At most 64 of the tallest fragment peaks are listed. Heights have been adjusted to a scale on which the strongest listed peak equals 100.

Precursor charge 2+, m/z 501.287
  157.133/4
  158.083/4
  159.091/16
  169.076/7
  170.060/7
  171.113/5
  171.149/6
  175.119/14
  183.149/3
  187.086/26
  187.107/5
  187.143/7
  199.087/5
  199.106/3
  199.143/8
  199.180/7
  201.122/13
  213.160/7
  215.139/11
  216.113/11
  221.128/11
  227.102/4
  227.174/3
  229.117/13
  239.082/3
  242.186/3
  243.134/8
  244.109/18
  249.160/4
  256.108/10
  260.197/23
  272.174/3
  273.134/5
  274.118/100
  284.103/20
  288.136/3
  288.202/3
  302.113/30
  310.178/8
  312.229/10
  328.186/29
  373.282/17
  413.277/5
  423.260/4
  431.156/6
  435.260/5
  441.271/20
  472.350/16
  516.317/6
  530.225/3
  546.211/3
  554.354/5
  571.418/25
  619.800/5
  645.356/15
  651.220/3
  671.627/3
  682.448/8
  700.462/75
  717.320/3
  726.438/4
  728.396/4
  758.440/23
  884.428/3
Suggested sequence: DWEVVLIK
Reliability: near certain, 99%
PTMs: none; Molecular formula: C48H76N10O13; Theoretical neutral mass: 1000.5593 Da; Share of listed intensity explained: 63%; Backbone bonds with an ion: 5 of 7; Species: Aquifex aeolicus; Neutral mass: 1000.559 Da
Fragment assignments: imm. W = 159.09; internal VV-CO = 171.15; internal VV = 199.14; internal LI-CO = 199.18; internal EV-CO = 201.12; internal VL = 213.16; internal LI = 227.17; internal EV = 229.12; y2-H2O = 242.19; y2 = 260.20; a2 = 274.12; b2-H2O = 284.10; b2 = 302.11; internal EVV-H2O = 310.18; internal VVL = 312.23; internal EVV = 328.19; y3 = 373.28; b3 = 431.16; y7-NH3++ = 435.26; internal EVVL = 441.27; y4 = 472.35; b4 = 530.23; y5 = 571.42; y6-H2O = 682.45; y6 = 700.46

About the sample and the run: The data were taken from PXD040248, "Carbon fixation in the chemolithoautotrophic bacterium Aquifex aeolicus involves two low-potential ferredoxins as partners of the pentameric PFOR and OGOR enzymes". The analysed material came from Aquifex aeolicus. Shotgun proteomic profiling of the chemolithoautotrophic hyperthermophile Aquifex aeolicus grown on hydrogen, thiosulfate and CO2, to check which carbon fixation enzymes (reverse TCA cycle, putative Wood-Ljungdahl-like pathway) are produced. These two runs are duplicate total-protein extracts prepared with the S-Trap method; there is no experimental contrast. Cells lysed, total soluble and membrane proteins solubilised in 5% SDS, trypsin digested on S-Trap micro columns; nano-LC C18 (EASY-spray) on Q Exactive Plus, top-10 data-dependent acquisition, Proteome Discoverer/Sequest search. Sample details: strain: VF5; material: cells; medium: SME mineral medium with thiosulfate under H2/CO2; time: late exponential phase; extract: total protein extract (5% SDS), S-Trap digestion. The digestion used trypsin. Fragmented using HCD.